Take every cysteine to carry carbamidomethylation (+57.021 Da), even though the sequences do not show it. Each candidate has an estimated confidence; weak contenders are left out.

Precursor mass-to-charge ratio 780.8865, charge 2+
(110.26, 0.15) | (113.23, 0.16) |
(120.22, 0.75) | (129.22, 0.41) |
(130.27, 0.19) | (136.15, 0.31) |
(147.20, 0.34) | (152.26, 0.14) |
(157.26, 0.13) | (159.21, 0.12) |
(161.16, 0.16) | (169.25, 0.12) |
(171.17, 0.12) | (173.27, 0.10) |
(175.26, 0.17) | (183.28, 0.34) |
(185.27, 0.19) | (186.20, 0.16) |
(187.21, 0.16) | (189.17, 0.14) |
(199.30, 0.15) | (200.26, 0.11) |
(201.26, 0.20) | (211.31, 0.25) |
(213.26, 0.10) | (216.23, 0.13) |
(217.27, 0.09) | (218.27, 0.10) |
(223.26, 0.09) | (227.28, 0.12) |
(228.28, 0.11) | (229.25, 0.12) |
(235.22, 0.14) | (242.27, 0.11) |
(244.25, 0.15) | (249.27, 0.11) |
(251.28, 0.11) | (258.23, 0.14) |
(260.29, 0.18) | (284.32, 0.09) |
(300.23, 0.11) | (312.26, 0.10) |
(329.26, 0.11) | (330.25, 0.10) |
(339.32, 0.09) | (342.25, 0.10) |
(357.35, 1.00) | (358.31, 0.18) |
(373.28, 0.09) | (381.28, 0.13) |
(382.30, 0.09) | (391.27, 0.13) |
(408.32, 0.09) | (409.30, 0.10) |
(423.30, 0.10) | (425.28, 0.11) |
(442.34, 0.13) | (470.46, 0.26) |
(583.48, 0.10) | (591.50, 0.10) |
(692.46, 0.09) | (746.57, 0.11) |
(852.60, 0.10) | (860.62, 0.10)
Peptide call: GMFSMM(ox)NYLLPLK, 0.55; or GMFSM(ox)MNYLLPLK, 0.40
The doubt is over which residue is modified.
Peak labels (top candidate): imm. F (120.22), y1-H2O (129.22), imm. Y (136.15), y1 (147.20), a2 (161.16), b2-H2O (171.17), b2 (189.17), y2-H2O (242.27), y2 (260.29), y3-H2O (339.32), y3 (357.35), y3 13C (358.31), b4 (423.30), y4 (470.46), y5 (583.48), y6 (746.57), y7 (860.62)

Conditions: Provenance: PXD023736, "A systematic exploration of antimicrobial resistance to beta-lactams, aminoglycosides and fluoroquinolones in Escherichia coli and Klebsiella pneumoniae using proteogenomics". Taxon: Escherichia coli. Sample conditions: material: cell pellet; medium: Mueller-Hinton II broth; time: overnight culture. Protein cleavage by trypsin. Acquisition details: instrument Orbitrap Fusion Lumos, fragmentation HCD. Low-resolution MS/MS; allow 0.5 m/z on fragment masses.